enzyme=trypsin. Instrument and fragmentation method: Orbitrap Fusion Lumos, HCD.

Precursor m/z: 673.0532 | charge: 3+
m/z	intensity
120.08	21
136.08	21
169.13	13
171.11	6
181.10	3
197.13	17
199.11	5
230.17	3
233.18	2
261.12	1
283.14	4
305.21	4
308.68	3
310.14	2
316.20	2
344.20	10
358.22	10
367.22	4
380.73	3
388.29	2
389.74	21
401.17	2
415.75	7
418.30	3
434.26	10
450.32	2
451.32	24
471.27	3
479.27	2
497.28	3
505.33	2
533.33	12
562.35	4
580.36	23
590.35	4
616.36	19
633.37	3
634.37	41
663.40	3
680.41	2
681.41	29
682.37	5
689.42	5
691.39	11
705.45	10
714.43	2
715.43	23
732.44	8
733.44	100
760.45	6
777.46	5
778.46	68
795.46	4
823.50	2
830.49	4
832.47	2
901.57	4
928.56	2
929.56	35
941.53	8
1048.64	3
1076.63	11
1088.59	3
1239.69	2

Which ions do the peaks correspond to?
b4 733.44
y4 778.46
b3 634.37
b6 929.56
y3 681.41
y1 451.32
y2 580.36
b4-H2O 715.43
y4 2+ 389.74
imm. F 120.08
imm. Y 136.08
b3-H2O 616.36
internal VP 197.13
internal VP-CO 169.13
b2 533.33
b7 1076.63
b1 434.26
internal PVF 344.20
a4 705.45
y5 941.53
y4-H2O 760.45
internal PT-CO 171.11
internal PT 199.11
b5 830.49
y2-H2O 562.35
a6 901.57
cleaved tag 305.21
y3-H2O 663.40
y5 2+ 471.27
a7 1048.64
y6 1088.59
y4-H2O 2+ 380.73
internal PT-H2O 181.10
b8 1239.69
a2 505.33
internal YP 261.12

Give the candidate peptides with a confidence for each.
1. (tmtpro)-EVTVPVFYPTEK(tmtpro) | 99%